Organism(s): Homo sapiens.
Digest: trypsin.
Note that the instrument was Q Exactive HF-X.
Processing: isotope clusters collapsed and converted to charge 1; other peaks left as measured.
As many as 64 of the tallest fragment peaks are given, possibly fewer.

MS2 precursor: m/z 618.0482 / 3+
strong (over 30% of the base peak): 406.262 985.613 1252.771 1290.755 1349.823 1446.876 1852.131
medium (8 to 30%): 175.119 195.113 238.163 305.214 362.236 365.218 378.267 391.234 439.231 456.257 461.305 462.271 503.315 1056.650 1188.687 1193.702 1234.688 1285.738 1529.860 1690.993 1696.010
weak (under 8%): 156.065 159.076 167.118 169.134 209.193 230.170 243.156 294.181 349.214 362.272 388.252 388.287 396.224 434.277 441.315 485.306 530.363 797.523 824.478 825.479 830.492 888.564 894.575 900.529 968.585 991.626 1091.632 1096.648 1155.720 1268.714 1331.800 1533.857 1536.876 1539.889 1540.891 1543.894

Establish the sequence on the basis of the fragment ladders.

The precursor is at m/z 618.0482, its charge is 3+, and its neutral mass is 1851.123 Da.

y series | from C-terminus | start H2O + H+ (19.018):
y1 175.119: +156.101 = R
y(n) 456.257: +281.138 = a gap, left open
y(n) 888.564: +432.307 = K(+304.21)
y(n) 985.613: +97.049 = P
y(n) 1056.650: +71.037 = A
y(n) 1155.720: +99.070 = V
y(n) 1252.771: +97.051 = P
y(n) 1349.823: +97.052 = P
y(n) 1446.876: +97.053 = P
Spacing between the final y ion and MH+: 405.25 = T with the terminal +304.21

b series (read from the N-terminus; start 1.007, a proton):
b1 406.262: +405.255 = T with the terminal +304.21
b2 503.315: +97.053 = P

The steps fix (+304.21)-TPPPVAPK(+304.21)<281.138>R, where a mass stands for residues that they leave open.

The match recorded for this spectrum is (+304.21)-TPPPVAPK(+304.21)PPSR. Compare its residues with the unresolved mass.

PPS accounts for the 281.138 gap (calc. 281.138).
Whole peptide: calculated 1851.123 Da, measured 1851.123.

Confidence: firm
What each peak is: y10 = 1349.823; y9 = 1252.771; y11 = 1446.876; b1 = 406.262; y6 = 985.613; p = 1852.131; y7 = 1056.650; y4 = 456.257; b2 = 503.315; internal PPPVA = 462.271; y1 = 175.119; internal PPVA = 365.218; y4-NH3 = 439.231; internal PP = 195.113; intact tag = 305.214; a1 = 378.267; internal PPPV = 391.234; internal PK(+304.21) = 530.363; y8 = 1155.720; internal PP-CO = 167.118; internal PPVAPK(+304.21) = 894.575; internal PPV = 294.181; y6-NH3 = 968.585; b2-H2O = 485.306; y5 = 888.564; internal PVAPK(+304.21) = 797.523